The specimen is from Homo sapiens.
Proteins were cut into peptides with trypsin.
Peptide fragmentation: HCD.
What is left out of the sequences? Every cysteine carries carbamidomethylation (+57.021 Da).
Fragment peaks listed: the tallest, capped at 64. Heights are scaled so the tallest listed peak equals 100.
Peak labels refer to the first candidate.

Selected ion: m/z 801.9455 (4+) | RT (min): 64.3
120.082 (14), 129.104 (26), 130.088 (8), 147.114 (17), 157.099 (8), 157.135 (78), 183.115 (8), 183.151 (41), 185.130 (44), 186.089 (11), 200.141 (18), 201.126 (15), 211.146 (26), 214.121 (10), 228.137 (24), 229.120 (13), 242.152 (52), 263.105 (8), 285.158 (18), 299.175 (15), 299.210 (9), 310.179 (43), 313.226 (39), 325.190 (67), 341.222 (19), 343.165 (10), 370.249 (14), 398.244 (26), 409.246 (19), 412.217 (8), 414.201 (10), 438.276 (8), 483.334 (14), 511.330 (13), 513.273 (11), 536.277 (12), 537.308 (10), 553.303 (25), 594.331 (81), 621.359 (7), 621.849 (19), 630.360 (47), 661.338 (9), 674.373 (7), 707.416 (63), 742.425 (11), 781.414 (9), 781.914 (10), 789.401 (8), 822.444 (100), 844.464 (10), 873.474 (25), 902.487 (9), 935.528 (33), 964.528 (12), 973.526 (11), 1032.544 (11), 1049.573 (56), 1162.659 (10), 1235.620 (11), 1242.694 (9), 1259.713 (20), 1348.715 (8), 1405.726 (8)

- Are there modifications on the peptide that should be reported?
  No reportable modification.

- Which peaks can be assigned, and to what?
  y1 +K (147.11) | y2 +Y (310.18) | y3 +V (409.25) | y4 +Q (537.31) | y5 +G (594.33) | y6 +I (707.42) | y7 +D (822.44) | y8 +L (935.53) | y9 +N (1049.57) | y10 +L (1162.66) | y11 +P (1259.71) | y11++ (630.36) | b2 +AI (185.13) | b3 +G (242.15) | b4 +V (341.22) | b5 +G (398.24) | b6 +L (511.33) | b9 +GFE (844.46) | b12++ +LQR (621.36) | b14++ +LE (742.43) | b16++ +FD (873.47) | b18++ +LS (973.53) | y1-H2O (129.10) | y1-NH3 (130.09) | y9-NH3 (1032.54) | y11-NH3 (1242.69) | y11-NH3++ (621.85) | b18-H2O++ (964.53) | a2 (157.14) | a4 (313.23) | a5 (370.25) | a6 (483.33) | int GV (157.10) | int LS-H2O (183.12) | int PL-CO (183.15) | int GQ (186.09) | int LN-CO (200.14) | int LS (201.13) | int PL (211.15) | int GVG (214.12) | int LN (228.14) | int DL (229.12) | int FD (263.11) | int GQV (285.16) | int IGQ (299.18) | int PLN (325.19) | int NLD (343.17) | int DIGQ (414.20) | int PLNL (438.28) | int PLNLD (553.30) | immonium F (120.08)

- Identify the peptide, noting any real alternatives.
  AIGVGLGFELQRLEFDLSPLNLDIGQVYK, probability 99%

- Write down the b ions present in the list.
  b2, b3, b4, b5, b6, b9, b12, b14, b16 and b18.